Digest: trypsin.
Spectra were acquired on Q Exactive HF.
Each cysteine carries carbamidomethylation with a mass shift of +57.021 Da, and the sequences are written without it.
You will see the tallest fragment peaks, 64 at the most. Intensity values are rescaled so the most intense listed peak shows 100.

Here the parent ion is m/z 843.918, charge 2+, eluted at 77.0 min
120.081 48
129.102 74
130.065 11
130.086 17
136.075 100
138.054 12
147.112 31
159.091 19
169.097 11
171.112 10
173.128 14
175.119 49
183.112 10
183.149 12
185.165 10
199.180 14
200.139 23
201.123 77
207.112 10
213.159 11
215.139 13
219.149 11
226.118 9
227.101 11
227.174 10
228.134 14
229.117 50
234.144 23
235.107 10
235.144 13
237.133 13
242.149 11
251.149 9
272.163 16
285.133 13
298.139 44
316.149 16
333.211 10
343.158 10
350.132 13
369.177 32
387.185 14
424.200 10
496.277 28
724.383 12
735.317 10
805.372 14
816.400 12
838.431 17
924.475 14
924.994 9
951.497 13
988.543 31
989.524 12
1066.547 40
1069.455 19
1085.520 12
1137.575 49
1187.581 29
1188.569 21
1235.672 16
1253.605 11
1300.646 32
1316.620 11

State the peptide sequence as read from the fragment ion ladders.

Neutral mass 1685.821 Da (precursor m/z 843.918, 2+).

y ladder (C-terminus first), start = water + proton (19.018):
y1 147.112: +128.094 = K
y2 234.144: +87.032 = S
y3 333.211: +99.067 = V
y4 496.277: +163.066 = Y
y6 724.383: +228.106 = perhaps D + L/I, or E + V, or M + P (order unknown)
y7 838.431: +114.048 = N
y8 951.497: +113.066 = L/I
y(n) 1137.575: +186.078 = perhaps W, or A + D, or E + G (order unknown)
y(n) 1300.646: +163.071 = Y
What is left from the last y ion to MH+: 386.18 = an open gap

b fragments, read from the N-terminus, starting with one proton (1.007):
b2 229.117: +228.110 = perhaps D + L/I, or E + V, or M + P (order unknown)
b3 316.149: +87.032 = S
b4 387.185: +71.036 = A

Together the steps give [228.110 Da]SAY[186.078 Da]LN[228.106 Da]YVSK, with each open stretch written as its mass. Leu and Ile weigh the same, so both are written L.

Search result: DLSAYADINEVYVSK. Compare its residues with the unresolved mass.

DL accounts for the 228.110 gap (calc. 228.111).
AD accounts for the 186.078 gap (calc. 186.064).
EV accounts for the 228.106 gap (calc. 228.111).
Whole peptide: calculated 1685.815 Da, measured 1685.821.

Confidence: 0.99
Peak labels: 129.102 y1-H2O | 130.086 y1-NH3 | 136.075 immonium Y | 147.112 y1 | 200.139 internal IN-CO | 201.123 a2 | 207.112 internal AY-CO | 228.134 internal IN | 229.117 b2 | 234.144 y2 | 235.107 internal AY | 298.139 b3-H2O | 316.149 b3 | 333.211 y3 | 343.158 internal DIN | 350.132 internal YAD | 369.177 b4-H2O | 387.185 b4 | 496.277 y4 | 724.383 y6 | 838.431 y7 | 951.497 y8 | 1066.547 y9 | 1137.575 y10 | 1300.646 y11